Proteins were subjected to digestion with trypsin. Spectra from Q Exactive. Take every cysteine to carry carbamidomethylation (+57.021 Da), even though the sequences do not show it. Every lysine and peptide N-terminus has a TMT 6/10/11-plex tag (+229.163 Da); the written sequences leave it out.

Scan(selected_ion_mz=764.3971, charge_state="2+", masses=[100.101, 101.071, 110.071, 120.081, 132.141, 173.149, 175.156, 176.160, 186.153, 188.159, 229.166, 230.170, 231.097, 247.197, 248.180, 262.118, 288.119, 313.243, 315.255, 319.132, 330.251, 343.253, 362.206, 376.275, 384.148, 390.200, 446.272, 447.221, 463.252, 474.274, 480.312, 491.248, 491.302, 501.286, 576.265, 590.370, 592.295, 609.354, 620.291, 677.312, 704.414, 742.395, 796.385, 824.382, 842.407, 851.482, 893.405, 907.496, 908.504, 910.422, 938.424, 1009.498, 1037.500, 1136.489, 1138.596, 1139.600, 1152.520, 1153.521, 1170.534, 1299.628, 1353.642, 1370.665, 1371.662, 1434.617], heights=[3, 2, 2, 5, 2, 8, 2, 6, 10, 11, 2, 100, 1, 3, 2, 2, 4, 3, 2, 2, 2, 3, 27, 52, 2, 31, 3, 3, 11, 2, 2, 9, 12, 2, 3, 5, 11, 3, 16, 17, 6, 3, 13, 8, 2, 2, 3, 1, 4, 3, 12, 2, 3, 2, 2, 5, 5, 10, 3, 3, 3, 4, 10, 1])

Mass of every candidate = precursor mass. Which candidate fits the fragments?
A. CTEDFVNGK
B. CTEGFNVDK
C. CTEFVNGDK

Choose B, CTEGFNVDK. Matched b and y ions per candidate: 7 for A, 15 for B and 9 for C.

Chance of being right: 0.99
Annotated peaks: 376.28 y1 +K, 491.30 y2 +D, 590.37 y3 +V, 704.41 y4 +N, 851.48 y5 +F, 908.50 y6 +G, 1138.60 y8 +TE, 390.20 b1 +C, 491.25 b2 +T, 620.29 b3 +E, 677.31 b4 +G, 824.38 b5 +F, 938.42 b6 +N, 1037.50 b7 +V, 1152.52 b8 +D, 474.27 y2-NH3, 362.21 a1, 463.25 a2, 592.30 a3, 796.39 a5, 910.42 a6, 1009.50 a7, 231.10 int(TE), 262.12 int(FN), 288.12 int(TEG), 120.08 Imm-F, 230.17 tag ion